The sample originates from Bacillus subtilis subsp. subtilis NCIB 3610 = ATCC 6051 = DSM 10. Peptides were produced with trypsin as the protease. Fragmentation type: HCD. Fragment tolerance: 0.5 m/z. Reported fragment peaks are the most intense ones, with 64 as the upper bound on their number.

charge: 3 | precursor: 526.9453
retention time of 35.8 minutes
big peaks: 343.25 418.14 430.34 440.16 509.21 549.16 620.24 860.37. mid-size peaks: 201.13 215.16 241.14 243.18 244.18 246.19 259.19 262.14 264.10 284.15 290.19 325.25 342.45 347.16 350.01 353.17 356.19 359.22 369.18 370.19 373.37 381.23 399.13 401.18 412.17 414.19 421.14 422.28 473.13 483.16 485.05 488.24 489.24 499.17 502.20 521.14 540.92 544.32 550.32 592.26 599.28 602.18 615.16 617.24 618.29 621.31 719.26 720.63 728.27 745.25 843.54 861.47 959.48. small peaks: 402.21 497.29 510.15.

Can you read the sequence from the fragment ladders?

Precursor neutral mass is 1577.814 Da (m/z 526.9453, charge state 3+).

y-ion series, C-terminus onward, starting at 19.018 (water plus a proton):
y2 246.19: +227.17 = a gap (could be A + R, or K/Q + V, or L/I + N, in either order)
y3 359.22: +113.03 = L/I
y4 488.24: +129.02 = E
y5 617.24: +129.00 = E
y6 745.25: +128.01 = K/Q
y7 860.37: +115.12 = D
y8 959.48: +99.11 = V
The gap from the last y ion to the whole peptide (MH+) is 619.34, which corresponds to a gap of unknown composition

The b ladder begins at 1.007 (a proton) and is read from the N-terminus:
b? 347.16: +346.15 = a gap (could be C(+57.02) + W, in either order)
b? 418.14: +70.98 = A
b? 549.16: +131.02 = M
b? 620.24: +71.08 = A
b? 719.26: +99.02 = V

Reading, N- to C-terminus: <gap 346.15>AMAVD(K/Q)EEL<gap 227.17> (unresolved stretches are given as masses). I and L are not distinguished.

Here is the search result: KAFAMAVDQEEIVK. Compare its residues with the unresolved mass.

The gap of 346.15 is KAF, calculated 346.200.
The gap of 227.17 is VK, calculated 227.163.
Calculated mass 1577.812 Da; observed 1577.814 Da.

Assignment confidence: confident, 99%
Ion assignments: y2+ (246.19), b3+ (347.16), y3+ (359.22), y6++ (373.37), b4-NH3+ (401.18), b4+ (418.14), y4+ (488.24), b5+ (549.16), b5+ isotope (550.32), a6+ (592.26), y5-H2O+ (599.28), y5+ (617.24), y5+ isotope (618.29), b6+ (620.24), b6+ isotope (621.31), b7+ (719.26), y6-NH3+ (728.27), y6+ (745.25), y7+ (860.37), y7+ isotope (861.47), y8+ (959.48)